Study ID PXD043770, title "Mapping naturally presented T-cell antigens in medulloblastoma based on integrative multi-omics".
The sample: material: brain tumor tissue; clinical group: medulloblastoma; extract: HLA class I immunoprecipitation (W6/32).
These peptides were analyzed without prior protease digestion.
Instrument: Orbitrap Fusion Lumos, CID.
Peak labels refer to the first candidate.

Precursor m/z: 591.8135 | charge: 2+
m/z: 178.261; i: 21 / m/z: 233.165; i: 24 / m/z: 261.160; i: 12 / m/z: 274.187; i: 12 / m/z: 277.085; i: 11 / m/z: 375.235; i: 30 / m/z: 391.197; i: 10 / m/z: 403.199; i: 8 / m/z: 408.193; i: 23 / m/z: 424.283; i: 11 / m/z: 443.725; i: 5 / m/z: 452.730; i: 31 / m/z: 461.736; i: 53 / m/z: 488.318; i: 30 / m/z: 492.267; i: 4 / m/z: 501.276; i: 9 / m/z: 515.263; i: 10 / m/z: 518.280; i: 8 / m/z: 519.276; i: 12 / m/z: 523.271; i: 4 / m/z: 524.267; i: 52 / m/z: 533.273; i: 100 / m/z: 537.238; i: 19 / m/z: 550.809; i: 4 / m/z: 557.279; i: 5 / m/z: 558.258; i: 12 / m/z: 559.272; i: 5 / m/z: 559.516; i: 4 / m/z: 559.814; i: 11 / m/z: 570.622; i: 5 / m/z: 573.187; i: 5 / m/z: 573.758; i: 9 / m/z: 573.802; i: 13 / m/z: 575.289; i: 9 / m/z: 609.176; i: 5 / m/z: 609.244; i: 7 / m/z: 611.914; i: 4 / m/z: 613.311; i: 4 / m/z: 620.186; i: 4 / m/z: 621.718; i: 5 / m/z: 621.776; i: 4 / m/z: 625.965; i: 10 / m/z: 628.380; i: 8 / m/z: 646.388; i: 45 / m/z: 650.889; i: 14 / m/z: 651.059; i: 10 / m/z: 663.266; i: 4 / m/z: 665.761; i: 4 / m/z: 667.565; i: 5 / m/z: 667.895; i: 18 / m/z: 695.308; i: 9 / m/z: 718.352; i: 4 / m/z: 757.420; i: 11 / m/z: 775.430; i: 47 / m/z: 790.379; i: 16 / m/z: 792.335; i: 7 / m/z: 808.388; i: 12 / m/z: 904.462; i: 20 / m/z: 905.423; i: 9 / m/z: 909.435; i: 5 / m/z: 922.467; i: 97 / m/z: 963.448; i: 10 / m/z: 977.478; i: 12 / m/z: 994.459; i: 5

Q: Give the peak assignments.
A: {"274.187": "y2 +RV", "375.235": "y3 +T", "488.318": "y4 +L", "646.388": "y6 +GT", "775.430": "y7 +E", "922.467": "y8 +M[+15.9949]", "461.736": "y8^2", "518.280": "y9^2 +I", "261.160": "b2 +FI", "408.193": "b3 +M[+15.9949]", "537.238": "b4 +E", "695.308": "b6 +GT", "808.388": "b7 +L", "909.435": "b8 +T", "533.273": "b9^2 +R", "628.380": "y6-H2O", "757.420": "y7-H2O", "904.462": "y8-H2O", "452.730": "y8-H2O^2", "790.379": "b7-H2O", "524.267": "b9-H2O^2", "233.165": "a2", "559.814": "parent-CH4SO^2", "277.085": "internal M[+15.9949]E"}

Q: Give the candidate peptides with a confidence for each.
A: FIM[+15.9949]EGTLTRV, probability 99%